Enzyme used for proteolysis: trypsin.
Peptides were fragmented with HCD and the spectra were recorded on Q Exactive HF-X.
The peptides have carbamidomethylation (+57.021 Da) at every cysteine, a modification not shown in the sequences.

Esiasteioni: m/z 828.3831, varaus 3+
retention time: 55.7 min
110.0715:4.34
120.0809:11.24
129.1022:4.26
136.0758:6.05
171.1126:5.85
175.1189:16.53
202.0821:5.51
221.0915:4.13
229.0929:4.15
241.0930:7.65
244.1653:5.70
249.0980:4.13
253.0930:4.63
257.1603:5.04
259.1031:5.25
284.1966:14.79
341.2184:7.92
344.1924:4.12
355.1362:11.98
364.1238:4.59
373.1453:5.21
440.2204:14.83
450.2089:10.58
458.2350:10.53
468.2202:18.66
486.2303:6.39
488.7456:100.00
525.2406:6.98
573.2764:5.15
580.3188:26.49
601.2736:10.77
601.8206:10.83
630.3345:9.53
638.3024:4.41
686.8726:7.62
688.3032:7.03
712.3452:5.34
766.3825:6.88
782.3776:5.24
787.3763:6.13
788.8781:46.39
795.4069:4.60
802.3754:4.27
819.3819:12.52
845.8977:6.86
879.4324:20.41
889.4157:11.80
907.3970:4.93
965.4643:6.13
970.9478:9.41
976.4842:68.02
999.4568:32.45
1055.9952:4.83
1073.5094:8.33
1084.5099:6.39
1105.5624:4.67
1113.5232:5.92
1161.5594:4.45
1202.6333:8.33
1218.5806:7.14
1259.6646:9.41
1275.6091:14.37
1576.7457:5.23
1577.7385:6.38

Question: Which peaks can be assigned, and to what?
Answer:
175.1189  y1 +R
580.3188  y5
782.3776  y7 +SD
879.4324  y8 +P
440.2204  y8++
976.4842  y9 +P
488.7456  y9++
1161.5594  y12 +GGA
1218.5806  y13 +G
1275.6091  y14 +G
638.3024  y14++
1576.7457  y17 +PGF
788.8781  y17++
845.8977  y18++ +N
889.4157  y19++ +S
970.9478  y20++ +Y
999.4568  y21++ +G
1055.9952  y22++ +L
1084.5099  y23++ +G
202.0821  b3 +GGS
259.1031  b4 +G
373.1453  b6 +GG
486.2303  b7 +L
907.3970  b11
241.0930  b4-H2O
355.1362  b6-H2O
468.2202  b7-H2O
525.2406  b8-H2O
688.3032  b9-H2O
458.2350  a7
171.1126  GL internal
221.0915  GY internal
229.0929  GGGG internal
120.0809  imm F
136.0758  imm Y
1577.7385  y17 isotope

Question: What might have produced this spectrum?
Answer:
#1 GGSGGGLGYSNPGFGGGGAPPSDGGYKR (99%)